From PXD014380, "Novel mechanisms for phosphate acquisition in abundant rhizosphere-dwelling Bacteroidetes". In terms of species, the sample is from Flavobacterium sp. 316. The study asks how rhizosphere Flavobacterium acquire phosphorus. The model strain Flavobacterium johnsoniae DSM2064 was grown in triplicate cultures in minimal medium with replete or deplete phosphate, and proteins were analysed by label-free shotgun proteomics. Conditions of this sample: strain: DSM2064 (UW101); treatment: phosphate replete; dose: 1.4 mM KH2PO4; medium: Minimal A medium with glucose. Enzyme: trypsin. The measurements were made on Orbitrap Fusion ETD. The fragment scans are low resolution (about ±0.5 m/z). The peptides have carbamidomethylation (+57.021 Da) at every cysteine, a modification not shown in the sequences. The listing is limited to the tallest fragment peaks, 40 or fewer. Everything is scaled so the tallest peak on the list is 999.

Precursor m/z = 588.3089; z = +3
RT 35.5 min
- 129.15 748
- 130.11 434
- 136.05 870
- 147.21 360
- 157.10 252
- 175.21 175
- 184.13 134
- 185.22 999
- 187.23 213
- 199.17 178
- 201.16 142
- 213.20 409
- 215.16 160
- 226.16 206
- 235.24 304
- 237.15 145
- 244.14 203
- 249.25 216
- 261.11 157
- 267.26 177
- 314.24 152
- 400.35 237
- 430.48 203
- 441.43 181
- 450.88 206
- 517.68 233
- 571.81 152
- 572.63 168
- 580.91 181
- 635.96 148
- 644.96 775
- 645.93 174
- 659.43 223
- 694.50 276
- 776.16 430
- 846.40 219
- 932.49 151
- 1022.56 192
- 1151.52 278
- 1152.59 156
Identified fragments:
- 147.21: y1 +K
- 261.11: y2 +N
- 1022.56: y8
- 1151.52: y9 +E
- 644.96: y10^2+ +H
- 430.48: y10^3+
- 694.50: y11^2+ +V
- 776.16: y12^2+ +Y
- 517.68: y12^3+
- 213.20: b2 +VL
- 129.15: y1-18
- 244.14: y2-17
- 635.96: y10-18^2+
- 185.22: a2
- 136.05: imm. Y
- 1152.59: y9 13C
Matches: {"VLYVHESIREEFNK": "99%"}
Modifications: none
Calculated mass: 1761.9050 Da
Explained intensity: 57%
Bond coverage: 7 of 13
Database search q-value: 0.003
Measured neutral mass: 1761.905 Da